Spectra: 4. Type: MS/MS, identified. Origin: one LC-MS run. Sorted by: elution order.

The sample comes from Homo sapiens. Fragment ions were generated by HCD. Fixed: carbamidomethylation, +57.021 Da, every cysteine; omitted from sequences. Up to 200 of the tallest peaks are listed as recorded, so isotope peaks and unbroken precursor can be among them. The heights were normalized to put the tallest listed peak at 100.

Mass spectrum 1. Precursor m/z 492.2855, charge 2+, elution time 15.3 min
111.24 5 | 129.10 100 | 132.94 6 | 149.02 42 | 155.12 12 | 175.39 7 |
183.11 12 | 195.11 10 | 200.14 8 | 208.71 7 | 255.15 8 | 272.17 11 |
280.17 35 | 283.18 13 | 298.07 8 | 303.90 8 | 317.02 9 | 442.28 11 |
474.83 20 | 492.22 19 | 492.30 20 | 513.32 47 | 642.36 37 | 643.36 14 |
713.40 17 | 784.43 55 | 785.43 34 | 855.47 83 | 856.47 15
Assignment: KAAAEAAVPR
Probability correct: 0.99
Error: +0.5 ppm
Peaks accounted for: 183.11 -> b2-NH3, 200.14 -> b2, 255.15 -> y2-NH3, 272.17 -> y2, 442.28 -> y4, 513.32 -> y5, 642.36 -> y6, 713.40 -> y7, 784.43 -> y8, 855.47 -> y9, 856.47 -> y9 iso1

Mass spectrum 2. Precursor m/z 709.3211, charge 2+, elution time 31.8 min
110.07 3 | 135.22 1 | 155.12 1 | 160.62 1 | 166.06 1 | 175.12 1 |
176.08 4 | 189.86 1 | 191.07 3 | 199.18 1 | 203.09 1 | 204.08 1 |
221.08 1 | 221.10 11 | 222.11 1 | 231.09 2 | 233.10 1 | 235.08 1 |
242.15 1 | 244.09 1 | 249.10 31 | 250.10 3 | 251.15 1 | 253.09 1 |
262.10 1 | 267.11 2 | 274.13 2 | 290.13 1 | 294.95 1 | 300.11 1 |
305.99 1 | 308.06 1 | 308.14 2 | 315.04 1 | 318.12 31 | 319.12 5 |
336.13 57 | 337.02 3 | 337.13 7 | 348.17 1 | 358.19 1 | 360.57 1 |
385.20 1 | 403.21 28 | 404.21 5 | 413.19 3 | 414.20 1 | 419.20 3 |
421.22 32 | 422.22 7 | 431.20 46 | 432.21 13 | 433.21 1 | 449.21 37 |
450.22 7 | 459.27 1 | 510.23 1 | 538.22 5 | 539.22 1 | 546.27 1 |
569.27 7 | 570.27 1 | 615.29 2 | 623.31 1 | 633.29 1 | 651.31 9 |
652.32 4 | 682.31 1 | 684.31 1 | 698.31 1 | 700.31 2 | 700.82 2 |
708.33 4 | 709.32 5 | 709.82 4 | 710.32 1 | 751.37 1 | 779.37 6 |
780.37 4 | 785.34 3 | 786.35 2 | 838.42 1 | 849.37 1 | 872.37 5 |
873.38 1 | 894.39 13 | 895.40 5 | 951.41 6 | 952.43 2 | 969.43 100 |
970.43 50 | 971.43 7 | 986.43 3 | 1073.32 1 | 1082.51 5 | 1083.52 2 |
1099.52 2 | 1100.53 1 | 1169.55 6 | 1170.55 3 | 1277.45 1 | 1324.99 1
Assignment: (-17.03)-QHSLPSSEHLGADG
Probability correct: 0.99
Error: +0.5 ppm
Peaks accounted for: 110.07 -> imm(H), 191.07 -> y2, 221.10 -> a2, 222.11 -> a2 iso1, 231.09 -> b2-H2O, 242.15 -> internal-LGA, 244.09 -> y3-H2O, 249.10 -> b2, 250.10 -> b2 iso1, 251.15 -> internal-HL, 262.10 -> y3, 267.11 -> internal-EH, 308.14 -> a3, 318.12 -> b3-H2O, 319.12 -> b3-H2O iso1, 336.13 -> b3, 337.13 -> b3 iso1, 421.22 -> a4, 422.22 -> a4 iso1, 431.20 -> b4-H2O, 432.21 -> b4-H2O iso1, 433.21 -> b4-H2O iso2, 449.21 -> b4, 450.22 -> b4 iso1, 538.22 -> internal-PSSEH, 539.22 -> internal-PSSEH iso1, 546.27 -> b5, 569.27 -> y6, 570.27 -> y6 iso1, 615.29 -> b6-H2O, 633.29 -> b6, 651.31 -> internal-PSSEHL, 652.32 -> internal-PSSEHL iso1, 698.31 -> y7, 700.31 -> prec-H2O²⁺, 700.82 -> prec-H2O²⁺ iso1, 709.32 -> prec²⁺, 785.34 -> y8, 849.37 -> b8, 872.37 -> y9, 873.38 -> y9 iso1, 951.41 -> y10-H2O, 969.43 -> y10, 970.43 -> y10 iso1, 971.43 -> y10 iso2, 986.43 -> b9, 1082.51 -> y11, 1083.52 -> y11 iso1, 1099.52 -> b10, 1100.53 -> b10 iso1, 1169.55 -> y12, 1170.55 -> y12 iso1

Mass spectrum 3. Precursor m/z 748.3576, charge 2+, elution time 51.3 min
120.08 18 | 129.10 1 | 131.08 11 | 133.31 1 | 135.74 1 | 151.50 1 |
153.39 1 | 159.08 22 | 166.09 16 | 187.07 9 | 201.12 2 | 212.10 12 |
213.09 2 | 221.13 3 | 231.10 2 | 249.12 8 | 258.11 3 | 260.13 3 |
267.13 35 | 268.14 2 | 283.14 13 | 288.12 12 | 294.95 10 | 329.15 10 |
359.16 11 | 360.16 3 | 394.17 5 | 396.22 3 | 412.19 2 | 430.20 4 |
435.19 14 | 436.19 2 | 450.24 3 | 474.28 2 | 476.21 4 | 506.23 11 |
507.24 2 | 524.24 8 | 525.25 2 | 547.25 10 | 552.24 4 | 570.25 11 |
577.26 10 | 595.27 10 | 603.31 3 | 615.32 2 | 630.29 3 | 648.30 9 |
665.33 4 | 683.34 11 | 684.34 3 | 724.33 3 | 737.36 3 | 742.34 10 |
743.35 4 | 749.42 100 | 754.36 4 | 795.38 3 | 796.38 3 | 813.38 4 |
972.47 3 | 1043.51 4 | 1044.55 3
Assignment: SAEPNALAFAAGETF
Probability correct: 0.99
Error: +1.1 ppm
Peaks accounted for: 120.08 -> imm(F), 131.08 -> a2, 159.08 -> b2, 166.09 -> y1, 187.07 -> internal-GE, 212.10 -> internal-PN, 213.09 -> internal-ET-H2O, 231.10 -> internal-ET, 249.12 -> y2-H2O, 258.11 -> internal-AGE, 260.13 -> a3, 267.13 -> y2, 268.14 -> y2 iso1, 283.14 -> internal-PNA, 288.12 -> b3, 329.15 -> internal-AAGE, 359.16 -> internal-AGET, 360.16 -> internal-AGET iso1, 396.22 -> internal-PNAL, 412.19 -> internal-AEPN, 435.19 -> y4-H2O, 436.19 -> y4-H2O iso1, 506.23 -> y5-H2O, 524.24 -> y5, 525.25 -> y5 iso1, 552.24 -> b6-H2O, 570.25 -> b6, 577.26 -> y6-H2O, 595.27 -> y6, 665.33 -> b7-H2O, 683.34 -> b7, 684.34 -> b7 iso1, 724.33 -> y7-H2O, 742.34 -> y7, 813.38 -> y8, 972.47 -> b10, 1043.51 -> b11

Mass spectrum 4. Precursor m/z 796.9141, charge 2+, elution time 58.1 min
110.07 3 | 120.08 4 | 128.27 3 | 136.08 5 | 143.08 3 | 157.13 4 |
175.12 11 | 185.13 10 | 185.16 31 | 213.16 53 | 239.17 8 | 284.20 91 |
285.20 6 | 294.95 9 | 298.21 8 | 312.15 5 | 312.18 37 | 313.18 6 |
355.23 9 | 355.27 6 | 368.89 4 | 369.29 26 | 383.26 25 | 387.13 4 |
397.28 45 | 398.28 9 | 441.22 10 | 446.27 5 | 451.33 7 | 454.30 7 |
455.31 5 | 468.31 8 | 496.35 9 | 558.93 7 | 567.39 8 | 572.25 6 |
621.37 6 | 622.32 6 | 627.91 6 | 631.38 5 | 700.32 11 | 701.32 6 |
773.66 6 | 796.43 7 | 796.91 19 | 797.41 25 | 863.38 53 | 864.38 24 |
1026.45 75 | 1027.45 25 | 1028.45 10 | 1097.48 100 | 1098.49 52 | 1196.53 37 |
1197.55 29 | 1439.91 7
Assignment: VLALVAYYQMEHR
Probability correct: 0.99
Error: -2.8 ppm
Peaks accounted for: 110.07 -> imm(H), 136.08 -> imm(Y), 157.13 -> internal-LA-CO, 175.12 -> y1, 185.13 -> internal-LA, 185.16 -> a2, 213.16 -> b2, 284.20 -> b3, 285.20 -> b3 iso1, 298.21 -> internal-LAL, 312.18 -> y2, 313.18 -> y2 iso1, 355.23 -> internal-ALVA, 369.29 -> a4, 397.28 -> b4, 398.28 -> b4 iso1, 441.22 -> y3, 496.35 -> b5, 567.39 -> b6, 572.25 -> y4, 700.32 -> y5, 701.32 -> y5 iso1, 796.91 -> prec²⁺, 797.41 -> prec²⁺ iso1, 863.38 -> y6, 864.38 -> y6 iso1, 1026.45 -> y7, 1027.45 -> y7 iso1, 1097.48 -> y8, 1098.49 -> y8 iso1